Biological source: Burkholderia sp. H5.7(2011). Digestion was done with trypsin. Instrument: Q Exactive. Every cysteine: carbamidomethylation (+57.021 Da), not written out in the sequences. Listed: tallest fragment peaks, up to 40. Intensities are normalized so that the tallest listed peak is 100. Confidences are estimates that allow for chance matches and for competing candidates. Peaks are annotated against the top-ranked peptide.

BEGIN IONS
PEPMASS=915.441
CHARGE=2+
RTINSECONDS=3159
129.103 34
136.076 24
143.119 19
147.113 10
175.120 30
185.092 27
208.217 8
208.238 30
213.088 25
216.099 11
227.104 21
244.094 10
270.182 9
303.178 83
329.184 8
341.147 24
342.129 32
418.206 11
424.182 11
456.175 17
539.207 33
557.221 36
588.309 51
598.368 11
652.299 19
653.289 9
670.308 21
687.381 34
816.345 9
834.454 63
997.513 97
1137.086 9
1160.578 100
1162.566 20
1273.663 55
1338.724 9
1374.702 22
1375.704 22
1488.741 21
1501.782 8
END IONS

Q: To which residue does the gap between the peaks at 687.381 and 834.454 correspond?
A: The interval measures 147.073 and matches phenylalanine (F), residue mass 147.068.

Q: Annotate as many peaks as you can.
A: 136.076 Y immonium, 175.120 y1, 185.092 a2, 213.088 b2, 216.099 int NT, 227.104 int PE, 244.094 int EN, 270.182 int VGI, 303.178 y3, 329.184 int NTL, 341.147 int PEN, 342.129 b3, 418.206 y4, 456.175 b4, 539.207 b5-H2O, 557.221 b5, 588.309 y6, 652.299 b6-H2O, 670.308 b6, 687.381 y7, 816.345 b7-NH3, 834.454 y8, 997.513 y9, 1160.578 y10, 1273.663 y11, 1374.702 y12, 1375.704 y12 M+1, 1488.741 y13

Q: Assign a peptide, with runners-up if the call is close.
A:
1. DPENTLYYFVGIDGAR, 0.99